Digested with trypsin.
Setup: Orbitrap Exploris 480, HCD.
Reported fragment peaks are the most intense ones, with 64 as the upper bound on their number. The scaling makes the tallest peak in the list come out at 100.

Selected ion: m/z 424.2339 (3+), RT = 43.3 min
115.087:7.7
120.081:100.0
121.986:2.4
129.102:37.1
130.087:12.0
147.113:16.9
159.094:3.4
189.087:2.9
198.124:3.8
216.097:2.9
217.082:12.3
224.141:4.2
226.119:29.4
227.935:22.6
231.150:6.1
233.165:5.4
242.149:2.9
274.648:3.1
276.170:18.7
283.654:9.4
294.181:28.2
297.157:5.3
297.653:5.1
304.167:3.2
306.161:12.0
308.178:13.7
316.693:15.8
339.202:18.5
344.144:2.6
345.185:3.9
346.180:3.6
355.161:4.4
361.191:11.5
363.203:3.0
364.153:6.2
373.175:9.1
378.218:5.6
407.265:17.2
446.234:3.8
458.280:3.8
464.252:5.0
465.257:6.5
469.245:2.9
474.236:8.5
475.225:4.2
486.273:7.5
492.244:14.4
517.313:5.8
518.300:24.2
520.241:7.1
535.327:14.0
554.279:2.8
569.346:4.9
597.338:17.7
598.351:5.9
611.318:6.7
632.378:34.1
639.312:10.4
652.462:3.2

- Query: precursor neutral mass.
  By the relation M = (m/z − 1.00728) × 3, M is 1269.680 Da.

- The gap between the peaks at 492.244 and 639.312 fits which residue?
  A difference of 147.068 is observed; it matches phenylalanine (F), residue mass 147.068.

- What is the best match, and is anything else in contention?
    FKSEFPQLFK (confidence 0.99)

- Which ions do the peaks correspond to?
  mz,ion
120.08,Imm-F
129.10,y1-H2O
632.38,y5
226.12,internal-PQ
294.18,y2
518.30,y4-NH3
276.17,b2
339.20,internal-PQL
407.27,y3
147.11,y1
316.69,y5(2+)
492.24,b4
535.33,y4
308.18,y5-NH3(2+)
217.08,internal-SE
130.09,y1-NH3
639.31,b5
474.24,b4-H2O
486.27,internal-FPQL
611.32,a5
364.15,internal-SEF
517.31,y4-H2O
464.25,a4
475.23,b4-NH3
198.12,internal-PQ-CO
446.23,y7-NH3(2+)
346.18,b3-NH3
363.20,b3
242.15,internal-QL
189.09,internal-SE-CO
554.28,b9-NH3(2+)

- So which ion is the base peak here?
  The annotation at m/z 120.081 is Imm-F, which stands for the immonium ion of phenylalanine.

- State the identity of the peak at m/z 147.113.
  mz=147.113; ion=y1; description=the last residue (K), charge 1+